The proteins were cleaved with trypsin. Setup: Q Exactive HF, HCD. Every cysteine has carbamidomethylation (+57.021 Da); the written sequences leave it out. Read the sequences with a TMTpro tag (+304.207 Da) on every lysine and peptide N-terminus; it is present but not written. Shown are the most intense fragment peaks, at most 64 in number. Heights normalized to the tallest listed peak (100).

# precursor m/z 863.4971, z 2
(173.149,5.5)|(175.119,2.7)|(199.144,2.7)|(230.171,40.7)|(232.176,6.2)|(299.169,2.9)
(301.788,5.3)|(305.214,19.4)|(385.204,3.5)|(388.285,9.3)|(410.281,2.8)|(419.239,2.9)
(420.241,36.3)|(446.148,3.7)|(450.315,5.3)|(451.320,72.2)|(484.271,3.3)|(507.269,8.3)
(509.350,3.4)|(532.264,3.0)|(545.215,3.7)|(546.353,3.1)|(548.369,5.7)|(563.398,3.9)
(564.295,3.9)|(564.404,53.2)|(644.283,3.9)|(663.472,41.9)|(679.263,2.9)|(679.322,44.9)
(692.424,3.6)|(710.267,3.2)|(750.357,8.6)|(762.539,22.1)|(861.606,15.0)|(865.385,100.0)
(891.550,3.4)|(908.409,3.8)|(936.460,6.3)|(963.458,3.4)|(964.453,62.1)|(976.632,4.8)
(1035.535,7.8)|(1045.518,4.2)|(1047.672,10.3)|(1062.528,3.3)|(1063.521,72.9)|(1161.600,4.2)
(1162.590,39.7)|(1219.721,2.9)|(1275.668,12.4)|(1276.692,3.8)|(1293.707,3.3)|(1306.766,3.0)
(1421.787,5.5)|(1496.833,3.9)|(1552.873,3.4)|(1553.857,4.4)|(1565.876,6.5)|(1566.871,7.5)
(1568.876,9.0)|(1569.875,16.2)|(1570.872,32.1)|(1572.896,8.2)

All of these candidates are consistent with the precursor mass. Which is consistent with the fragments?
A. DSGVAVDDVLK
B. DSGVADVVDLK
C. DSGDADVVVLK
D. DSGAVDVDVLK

(C)
Looking at matched b and y ions, we get 11 for A, 9 for B, 18 for C and 11 for D.

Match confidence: high
Peak labels: 865.385 = b6, 1063.521 = b8, 451.320 = y1, 964.453 = b7, 564.404 = y2, 679.322 = b4, 663.472 = y3, 1162.590 = b9, 420.241 = b1, 762.539 = y4, 305.214 = cleaved tag, 861.606 = y5, 1275.668 = b10, 1047.672 = y7, 750.357 = b5, 507.269 = b2, 936.460 = a7, 976.632 = y6, 1045.518 = b8-H2O, 564.295 = b3, 1219.721 = y9, 199.144 = int. VV